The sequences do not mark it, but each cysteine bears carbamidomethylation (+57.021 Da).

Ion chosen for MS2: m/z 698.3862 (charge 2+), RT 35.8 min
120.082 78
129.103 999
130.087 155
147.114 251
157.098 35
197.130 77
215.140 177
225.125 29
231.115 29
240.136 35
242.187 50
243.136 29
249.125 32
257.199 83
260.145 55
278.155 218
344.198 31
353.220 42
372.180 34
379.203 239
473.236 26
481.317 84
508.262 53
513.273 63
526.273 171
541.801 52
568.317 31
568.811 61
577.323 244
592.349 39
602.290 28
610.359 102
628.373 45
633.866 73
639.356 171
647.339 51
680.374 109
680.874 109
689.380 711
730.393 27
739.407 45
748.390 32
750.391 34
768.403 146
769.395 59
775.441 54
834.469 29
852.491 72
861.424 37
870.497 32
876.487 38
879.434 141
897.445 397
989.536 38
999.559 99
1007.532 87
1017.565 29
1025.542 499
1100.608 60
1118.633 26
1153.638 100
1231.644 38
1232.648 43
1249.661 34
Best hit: ELKKEELFTMK 99%
Chemical formula: C63H106N14O19S
Theoretical neutral mass: 1394.7479 Da
Precursor mass error: +7.1 ppm
Organism: Homo sapiens
Neutral mass: 1394.758 Da
Residues whose order the peaks leave open: none
Peak assignments: 129.103: y1-H2O | 689.380: precursor-H2O++ | 1025.542: y8 | 897.445: y7 | 147.114: y1 | 577.323: y9++ | 379.203: y3 | 278.155: y2 | 215.140: a2 | 639.356: y5 | 526.273: y4 | 130.087: y1-NH3 | 768.403: y6 | 879.434: y7-H2O | 610.359: b5-H2O | 1153.638: y9 | 999.559: b8-H2O | 1007.532: y8-H2O | 481.317: b4-H2O | 257.199: int. KK | 120.082: imm(F) | 633.866: y10++ | 852.491: b7-H2O | 513.273: y8++ | 568.811: y9-NH3++ | 1100.608: b9-H2O | 260.145: y2-H2O | 508.262: y4-H2O | 242.187: int. LK | 739.407: b6-H2O | 628.373: b5 | 1232.648: b10-H2O iso1 | 353.220: b3-H2O | 1231.644: b10-H2O | 750.391: y6-H2O | 1249.661: b10 | 372.180: int. EEL | 870.497: b7 | 249.125: int. FT | 568.317: y9-H2O++ | 225.125: b2-H2O | 243.136: b2 | 1017.565: b8 | 231.115: int. FT-H2O

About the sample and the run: Sampled organism(s): Homo sapiens. Protein cleavage by trypsin. Which fragmentation method? HCD.